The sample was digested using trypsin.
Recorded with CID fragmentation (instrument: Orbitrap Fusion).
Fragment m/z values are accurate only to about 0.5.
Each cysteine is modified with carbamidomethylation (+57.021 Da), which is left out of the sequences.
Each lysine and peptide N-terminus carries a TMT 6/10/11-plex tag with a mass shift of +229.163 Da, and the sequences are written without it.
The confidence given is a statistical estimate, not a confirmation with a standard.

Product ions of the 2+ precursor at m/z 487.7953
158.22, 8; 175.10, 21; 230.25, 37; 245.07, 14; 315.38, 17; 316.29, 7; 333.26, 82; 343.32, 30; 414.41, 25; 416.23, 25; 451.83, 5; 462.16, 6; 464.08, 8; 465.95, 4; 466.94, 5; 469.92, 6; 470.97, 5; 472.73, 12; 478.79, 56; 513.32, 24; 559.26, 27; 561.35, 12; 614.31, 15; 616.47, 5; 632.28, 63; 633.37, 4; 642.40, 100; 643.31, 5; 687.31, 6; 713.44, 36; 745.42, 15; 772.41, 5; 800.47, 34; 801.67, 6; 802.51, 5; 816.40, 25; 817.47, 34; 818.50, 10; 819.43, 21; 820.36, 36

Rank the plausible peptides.
IAVEASR (almost certain, 99%)

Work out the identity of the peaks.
{"y1-NH3": 158.22, "y1": 175.10, "y2-NH3": 245.07, "a1": 315.38, "y3": 333.26, "b1": 343.32, "b2": 414.41, "y4": 462.16, "precursor-H2O^2": 478.79, "b3": 513.32, "y5": 561.35, "y6-H2O": 614.31, "y6": 632.28, "y6+i": 633.37, "b4": 642.40, "b4+i": 643.31, "b5": 713.44, "a6": 772.41, "b6": 800.47, "b6+i": 801.67}

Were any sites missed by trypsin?
Missed cleavages: none.

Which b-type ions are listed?
b1, b2, b3, b4, b5 and b6.